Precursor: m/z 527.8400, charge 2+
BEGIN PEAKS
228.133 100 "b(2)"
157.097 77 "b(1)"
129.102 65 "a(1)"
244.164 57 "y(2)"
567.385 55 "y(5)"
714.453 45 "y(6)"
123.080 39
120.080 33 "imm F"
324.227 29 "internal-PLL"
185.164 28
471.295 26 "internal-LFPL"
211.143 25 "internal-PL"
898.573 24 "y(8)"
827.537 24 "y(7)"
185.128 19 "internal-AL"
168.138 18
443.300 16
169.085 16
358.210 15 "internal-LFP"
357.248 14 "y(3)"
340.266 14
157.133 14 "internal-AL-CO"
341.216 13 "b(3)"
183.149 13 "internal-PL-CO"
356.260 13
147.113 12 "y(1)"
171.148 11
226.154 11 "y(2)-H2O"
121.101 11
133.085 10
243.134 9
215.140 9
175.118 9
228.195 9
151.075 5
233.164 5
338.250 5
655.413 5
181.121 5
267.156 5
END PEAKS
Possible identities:
1. (carb)-LALFPLLPK - 90%
Precursor mass error: +6.4 ppm | Matched intensity: 73% | Source protein: E3 SUMO-protein ligase ZBED1 (ZBED1, O96006) | Stretches of unproven order: P5-L6

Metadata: Sampled organism(s): Homo sapiens. Experimental condition: run type: fraction series; strain: HEK293; material: cells; dose: 1 mg peptide; fraction: 04. Enzyme: trypsin. Tandem mass spectra were obtained by HCD.